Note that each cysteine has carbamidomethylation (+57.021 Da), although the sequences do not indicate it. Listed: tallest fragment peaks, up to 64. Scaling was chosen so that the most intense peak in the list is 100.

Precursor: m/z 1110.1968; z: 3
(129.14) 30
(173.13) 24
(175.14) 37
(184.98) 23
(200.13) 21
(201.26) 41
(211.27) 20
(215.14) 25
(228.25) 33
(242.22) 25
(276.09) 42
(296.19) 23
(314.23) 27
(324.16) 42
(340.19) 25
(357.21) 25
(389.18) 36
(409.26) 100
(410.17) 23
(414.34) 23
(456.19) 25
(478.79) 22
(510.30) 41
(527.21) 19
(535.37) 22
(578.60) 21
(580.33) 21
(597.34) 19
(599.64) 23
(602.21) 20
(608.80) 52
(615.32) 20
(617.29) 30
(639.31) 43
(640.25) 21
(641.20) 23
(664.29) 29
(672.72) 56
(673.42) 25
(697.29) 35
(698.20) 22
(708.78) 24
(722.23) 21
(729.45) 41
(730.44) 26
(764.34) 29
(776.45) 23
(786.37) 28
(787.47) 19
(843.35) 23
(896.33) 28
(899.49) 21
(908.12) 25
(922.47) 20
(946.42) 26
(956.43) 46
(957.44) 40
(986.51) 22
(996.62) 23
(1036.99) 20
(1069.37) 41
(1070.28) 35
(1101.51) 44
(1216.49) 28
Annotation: 175.14 (y1 +R), 409.26 (y3 +PH), 510.30 (y4 +T), 639.31 (y5 +E), 786.37 (y6 +M(+15.99)), 899.49 (y7 +L), 986.51 (y8 +S), 1101.51 (y9 +D), 201.26 (b2 +SL), 314.23 (b3 +I), 527.21 (b10++), 672.72 (b12++ +M(+31.99)Q), 729.45 (b13++ +L), 296.19 (b3-H2O), 922.47 (b9-H2O), 173.13 (a2), 608.80 (b11++ or y10++), 1216.49 (y10 or b11), 410.17 (y3 M+1), 640.25 (y5 M+1)
Rank 1: SLIAGHMTEIM(+31.99)QLLNLDLSDDSLM(+15.99)ETPHR [70%] or SLIAGHM(+31.99)TEIMQLLNLDLSDDSLM(+15.99)ETPHR [15%]
The doubt is over which residue is modified.
Observed mass: 3327.569 Da

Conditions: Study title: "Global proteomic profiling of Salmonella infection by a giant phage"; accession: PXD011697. Recorded for this sample: organism: Salmonella enterica serovar Typhimurium; material: cells; medium: M9CA medium with glucose. Digestion: trypsin. MS used: Orbitrap Fusion Lumos. Fragment m/z values are accurate only to about 0.5.